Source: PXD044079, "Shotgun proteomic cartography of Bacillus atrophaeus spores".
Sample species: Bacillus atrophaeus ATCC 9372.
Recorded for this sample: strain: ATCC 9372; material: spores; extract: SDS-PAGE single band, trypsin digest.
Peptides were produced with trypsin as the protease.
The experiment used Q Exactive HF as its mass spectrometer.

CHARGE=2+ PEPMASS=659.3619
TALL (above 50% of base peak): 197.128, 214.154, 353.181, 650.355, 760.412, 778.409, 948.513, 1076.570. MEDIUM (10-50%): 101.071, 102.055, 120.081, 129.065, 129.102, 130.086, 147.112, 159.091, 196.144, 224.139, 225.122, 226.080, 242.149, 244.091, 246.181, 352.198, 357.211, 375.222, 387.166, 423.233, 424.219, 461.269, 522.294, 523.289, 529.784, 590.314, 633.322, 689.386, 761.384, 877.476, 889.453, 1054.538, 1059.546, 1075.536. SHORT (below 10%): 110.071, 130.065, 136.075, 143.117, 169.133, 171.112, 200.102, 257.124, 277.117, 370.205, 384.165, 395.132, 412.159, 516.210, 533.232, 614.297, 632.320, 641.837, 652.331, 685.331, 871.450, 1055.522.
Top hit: QIQAVQQFEVK
Reliability: 99%
Theoretical neutral mass: 1316.7089 Da
Explained intensity: 73%
Observed mass: 1316.709 Da
Peak annotations: 147.112 -> y1 +K | 246.181 -> y2 +V | 375.222 -> y3 +E | 522.294 -> y4 +F | 650.355 -> y5 +Q | 778.409 -> y6 +Q | 877.476 -> y7 +V | 948.513 -> y8 +A | 1076.570 -> y9 +Q | 242.149 -> b2 +QI | 370.205 -> b3 +Q | 129.102 -> y1-18 | 130.086 -> y1-17 | 357.211 -> y3-18 | 633.322 -> y5-17 | 761.384 -> y6-17 | 1059.546 -> y9-17 | 529.784 -> y9-18^2 | 224.139 -> b2-18 | 225.122 -> b2-17 | 352.198 -> b3-18 | 353.181 -> b3-17 | 423.233 -> b4-18 | 424.219 -> b4-17 | 523.289 -> b5-17 | 1054.538 -> b9-18 | 1055.522 -> b9-17 | 101.071 -> a1 | 214.154 -> a2 | 143.117 -> AV-28 internal | 171.112 -> AV internal | 200.102 -> QA internal | 257.124 -> QQ internal | 277.117 -> FE internal | 533.232 -> QQFE internal | 102.055 -> imm(E) | 120.081 -> imm(F)
Likely also present: ENWEAVESQVK/2 at m/z 659.82, with 244.091 -> b2 | 461.269 -> y4 | 590.314 -> y5 | 689.386 -> y6 | 1075.536 -> y9